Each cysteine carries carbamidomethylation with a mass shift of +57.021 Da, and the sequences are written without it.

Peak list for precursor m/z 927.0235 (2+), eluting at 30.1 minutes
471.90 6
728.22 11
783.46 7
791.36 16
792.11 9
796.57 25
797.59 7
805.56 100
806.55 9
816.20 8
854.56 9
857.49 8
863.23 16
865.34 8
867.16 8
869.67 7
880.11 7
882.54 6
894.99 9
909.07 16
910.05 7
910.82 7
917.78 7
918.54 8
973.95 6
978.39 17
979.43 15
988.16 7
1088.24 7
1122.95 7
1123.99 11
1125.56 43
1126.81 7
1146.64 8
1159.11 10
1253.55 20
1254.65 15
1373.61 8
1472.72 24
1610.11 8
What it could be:
1. AAEEAKKFGTINIVHPK (prob. 99%)
Molecular formula: C84H137N23O24; Monoisotopic mass: 1852.0207 Da; Mass error: +6.3 ppm; Backbone bonds with an ion: 9 of 16; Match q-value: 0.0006; From protein: Phosphoserine aminotransferase (PSAT1, Q9Y617); Protein's organism: Homo sapiens; Precursor neutral mass: 1852.032 Da
Identified fragments:
471.90	b5+
728.22	b7+
791.36	y14++
805.56	b15++
857.49	b8-H2O+
882.54	y16-H2O++
917.78	prec-H2O++
978.39	y9+
1125.56	y10+
1146.64	b11+
1253.55	y11+
1254.65	y11+ 13C
1373.61	b13+
1472.72	b14+

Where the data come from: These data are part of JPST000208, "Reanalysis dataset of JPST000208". The biological material was derived from Homo sapiens. Conditions of this sample: material: cultured cells; health: colorectal cancer; mixed cell lines: SW480 (non-metastatic) and SW620 (metastatic). Proteolytic enzyme: trypsin. Acquisition instrument: LTQ Orbitrap Velos. Fragment masses are of low resolution, good to about 0.5 m/z.